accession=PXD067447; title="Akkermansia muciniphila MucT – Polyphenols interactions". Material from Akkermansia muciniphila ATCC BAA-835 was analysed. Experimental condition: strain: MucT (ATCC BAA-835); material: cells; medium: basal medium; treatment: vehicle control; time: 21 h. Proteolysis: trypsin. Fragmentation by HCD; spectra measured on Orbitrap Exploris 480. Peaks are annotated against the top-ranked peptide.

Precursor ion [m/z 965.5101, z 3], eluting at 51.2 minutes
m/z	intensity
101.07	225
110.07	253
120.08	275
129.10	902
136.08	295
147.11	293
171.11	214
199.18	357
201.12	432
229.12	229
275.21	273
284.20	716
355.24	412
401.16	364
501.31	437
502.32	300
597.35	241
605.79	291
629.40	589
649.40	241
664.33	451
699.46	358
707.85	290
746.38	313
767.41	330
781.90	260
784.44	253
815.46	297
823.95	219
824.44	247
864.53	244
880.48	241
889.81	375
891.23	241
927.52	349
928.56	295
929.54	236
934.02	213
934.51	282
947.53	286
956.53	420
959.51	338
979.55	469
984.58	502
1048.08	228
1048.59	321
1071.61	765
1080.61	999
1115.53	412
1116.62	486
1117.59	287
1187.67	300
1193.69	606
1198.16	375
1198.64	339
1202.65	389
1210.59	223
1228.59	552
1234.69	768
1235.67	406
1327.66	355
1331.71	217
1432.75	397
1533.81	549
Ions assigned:
110.07 → Imm-H
120.08 → Imm-F
129.10 → y1-18
136.08 → Imm-Y
147.11 → y1
201.12 → a2
229.12 → b2
275.21 → y2
401.16 → b4
597.35 → y11^2+
605.79 → b11-18^2+
649.40 → y6
664.33 → b12^2+
707.85 → b13^2+
784.44 → y15^2+
864.53 → y8
934.02 → y18^2+
959.51 → p-18^3+
979.55 → y9
1048.08 → y20^2+
1048.59 → y20^2+ isotope
1080.61 → y10
1116.62 → y21^2+
1193.69 → y11
1198.16 → y22^2+
1210.59 → b11-18
1228.59 → b11
1327.66 → b12
Rank 1: DLGDVYHDISLVSSSLLTDSKFGGLKK
How sure: high
Alternative assignments: none found
PTMs: none; Chemical formula: C129H208N32O43; Calculated monoisotopic mass: 2893.5073 Da; Mass error: +0.4 ppm; Intensity explained: 44%; Cleavages seen: 16 of 26; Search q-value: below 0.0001; Protein: Verru_Chthon cassette protein A (Amuc_0172, B2ULX2); Position in protein: 299-325; Protein's organism: Akkermansia muciniphila; Measured neutral mass: 2893.508 Da; Order not shown by the fragments: D1-L2, G3-D4, D8-I9, S10-L11, S14-L16, S20-K21, F22-L25